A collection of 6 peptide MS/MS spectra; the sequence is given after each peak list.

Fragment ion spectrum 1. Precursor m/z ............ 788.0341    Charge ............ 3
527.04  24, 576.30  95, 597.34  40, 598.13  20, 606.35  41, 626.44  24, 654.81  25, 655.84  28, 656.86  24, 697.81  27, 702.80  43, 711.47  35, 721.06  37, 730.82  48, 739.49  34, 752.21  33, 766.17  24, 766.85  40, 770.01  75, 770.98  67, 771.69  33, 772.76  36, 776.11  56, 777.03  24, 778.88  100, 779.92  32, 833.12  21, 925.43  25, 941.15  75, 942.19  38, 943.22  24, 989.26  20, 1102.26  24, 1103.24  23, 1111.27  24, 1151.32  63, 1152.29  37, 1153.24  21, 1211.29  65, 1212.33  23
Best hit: DLALHGGNFQGTPIGVSM(+15.99)DNM(+15.99)R
Conf.: very likely
Lower-ranked matches: n/a
Calculated mass: 2361.0842 Da
Matched intensity: 40%
Bond coverage: 8 of 21
Protein match: Phenylalanine ammonia-lyase (KP509_14G035200, A0A8T2T734)
Observed mass: 2361.080 Da
Peaks accounted for:
527.04 → b10++
576.30 → y10++
606.35 → b12++
626.44 → y11++
654.81 → b13++
711.47 → b14++
739.49 → b15++
833.12 → b17++
925.43 → b9
941.15 → y8
942.19 → y8 isotope
1151.32 → y10
1152.29 → y10 isotope
1211.29 → b12
1212.33 → b12 isotope

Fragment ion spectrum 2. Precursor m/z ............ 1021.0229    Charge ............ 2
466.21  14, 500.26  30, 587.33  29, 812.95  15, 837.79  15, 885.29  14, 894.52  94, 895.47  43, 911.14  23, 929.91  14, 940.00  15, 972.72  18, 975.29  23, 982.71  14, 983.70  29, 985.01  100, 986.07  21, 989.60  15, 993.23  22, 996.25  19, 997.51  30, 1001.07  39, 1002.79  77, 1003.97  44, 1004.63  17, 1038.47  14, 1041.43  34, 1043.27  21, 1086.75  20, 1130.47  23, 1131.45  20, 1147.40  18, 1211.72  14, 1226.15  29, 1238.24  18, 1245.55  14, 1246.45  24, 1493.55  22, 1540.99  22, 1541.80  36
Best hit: SQSVVGSNAAVM(+15.99)PPLSPGAQK
Conf.: very likely
Lower-ranked matches: n/a
Calculated mass: 2040.0310 Da
Matched intensity: 29%
Bond coverage: 5 of 20
Protein match: HECT-type E3 ubiquitin transferase (KP509_29G011900, A0A8T2R5R0)
Observed mass: 2040.031 Da
Peaks accounted for:
500.26 → y5
587.33 → y6
894.52 → y9
895.47 → y9 isotope
1041.43 → y10
1130.47 → b12-NH3
1131.45 → b12-NH3 isotope
1211.72 → y12
1541.80 → b16

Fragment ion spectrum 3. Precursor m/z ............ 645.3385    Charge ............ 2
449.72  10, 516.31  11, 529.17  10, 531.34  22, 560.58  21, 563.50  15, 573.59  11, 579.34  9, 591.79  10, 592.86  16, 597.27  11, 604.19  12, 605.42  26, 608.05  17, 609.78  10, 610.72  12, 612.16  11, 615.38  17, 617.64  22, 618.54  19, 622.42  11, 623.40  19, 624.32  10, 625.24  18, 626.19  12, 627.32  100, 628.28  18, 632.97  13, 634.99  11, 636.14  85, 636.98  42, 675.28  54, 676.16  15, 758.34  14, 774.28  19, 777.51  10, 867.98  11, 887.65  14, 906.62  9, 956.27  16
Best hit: VSSELVGSDIQR
Conf.: very likely
Lower-ranked matches: n/a
Calculated mass: 1288.6623 Da
Matched intensity: 31%
Bond coverage: 4 of 11
Protein match: ER membrane protein complex subunit 1 (KP509_28G050000, A0A8T2RE91)
Observed mass: 1288.662 Da
Peaks accounted for:
516.31 → b5
531.34 → y4
597.27 → b6-H2O
615.38 → b6
636.14 → precursor-H2O++
675.28 → y6
676.16 → y6 isotope
774.28 → y7
887.65 → y8

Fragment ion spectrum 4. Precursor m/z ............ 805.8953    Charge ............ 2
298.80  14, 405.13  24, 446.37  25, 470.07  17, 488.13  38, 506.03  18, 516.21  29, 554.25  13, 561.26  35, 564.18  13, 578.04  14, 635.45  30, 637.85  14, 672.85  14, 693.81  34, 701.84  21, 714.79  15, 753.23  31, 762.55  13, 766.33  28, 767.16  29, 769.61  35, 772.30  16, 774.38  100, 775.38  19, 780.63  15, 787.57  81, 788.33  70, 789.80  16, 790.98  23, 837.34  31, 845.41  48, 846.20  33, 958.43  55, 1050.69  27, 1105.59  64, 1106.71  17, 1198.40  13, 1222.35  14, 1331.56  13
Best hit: (+42.01)-M(+15.99)NTTFLANVDSLAR
Conf.: near certain
Lower-ranked matches: n/a
Calculated mass: 1609.7770 Da
Matched intensity: 43%
Bond coverage: 7 of 13
Protein match: PCI domain-containing protein (KP509_30G068200, A0A8T2R3D5)
Observed mass: 1609.776 Da
Peaks accounted for:
405.13 → b3
446.37 → y4
488.13 → b4-H2O
506.03 → b4
561.26 → y5
766.33 → b6
774.38 → y7
775.38 → y7 isotope
837.34 → b7
845.41 → y8
958.43 → y9
1105.59 → y10
1106.71 → y10 isotope

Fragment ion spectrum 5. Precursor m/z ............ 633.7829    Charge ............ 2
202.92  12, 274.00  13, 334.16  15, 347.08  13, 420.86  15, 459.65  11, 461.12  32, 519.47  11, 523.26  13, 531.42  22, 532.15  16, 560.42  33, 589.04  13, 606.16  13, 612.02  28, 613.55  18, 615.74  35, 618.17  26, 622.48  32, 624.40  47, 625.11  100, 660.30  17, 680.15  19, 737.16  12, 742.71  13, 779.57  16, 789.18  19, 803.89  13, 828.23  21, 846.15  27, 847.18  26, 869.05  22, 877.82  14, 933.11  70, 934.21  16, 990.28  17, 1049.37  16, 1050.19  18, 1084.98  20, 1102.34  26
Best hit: FGESGEQAGGEAK
Conf.: near certain
Lower-ranked matches: n/a
Calculated mass: 1265.5524 Da
Matched intensity: 49%
Bond coverage: 8 of 12
Protein match: Uncharacterized protein (KP509_04G044700, A0A8T2USI5)
Observed mass: 1265.551 Da
Peaks accounted for:
334.16 → b3
347.08 → y3
420.86 → b4
461.12 → y5
532.15 → y6
560.42 → y12++
589.04 → b6-H2O
625.11 → precursor-H2O++
660.30 → y7
789.18 → y8 or b8-NH3
828.23 → y9-H2O
846.15 → y9 or b9-NH3
933.11 → y10
934.21 → y10 isotope
1049.37 → b11
1102.34 → b12-H2O or y12-NH3

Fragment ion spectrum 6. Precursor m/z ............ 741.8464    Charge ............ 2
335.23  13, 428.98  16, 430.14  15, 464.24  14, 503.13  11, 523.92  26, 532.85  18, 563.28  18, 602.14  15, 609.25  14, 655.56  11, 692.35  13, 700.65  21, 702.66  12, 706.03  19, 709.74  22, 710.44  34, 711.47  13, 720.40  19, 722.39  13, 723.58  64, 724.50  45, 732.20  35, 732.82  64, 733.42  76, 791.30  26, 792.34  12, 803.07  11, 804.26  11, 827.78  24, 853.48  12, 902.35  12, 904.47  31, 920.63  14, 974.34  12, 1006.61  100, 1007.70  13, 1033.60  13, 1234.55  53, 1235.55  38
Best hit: TM(+15.99)SNELEVVEGMK
Conf.: near certain
Lower-ranked matches: n/a
Calculated mass: 1481.6742 Da
Matched intensity: 31%
Bond coverage: 7 of 12
Protein match: Uncharacterized protein (KP509_05G060200, A0A8T2UM10)
Observed mass: 1481.678 Da
Peaks accounted for:
335.23 → y3
464.24 → y4
563.28 → y5
692.35 → b6
732.82 → precursor-H2O++
791.30 → y7
792.34 → y7 isotope
902.35 → b8-H2O
904.47 → y8
1033.60 → y9
1234.55 → y11
1235.55 → y11 isotope

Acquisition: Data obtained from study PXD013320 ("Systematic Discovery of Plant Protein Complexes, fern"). This sample is of Ceratopteris richardii origin. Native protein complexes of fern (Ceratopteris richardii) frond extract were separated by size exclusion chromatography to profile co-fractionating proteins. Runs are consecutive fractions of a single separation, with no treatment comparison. The enzyme used for digestion was trypsin. The mass spectrometer used for acquisition was Orbitrap Fusion. Low-resolution MS/MS; allow 0.5 m/z on fragment masses.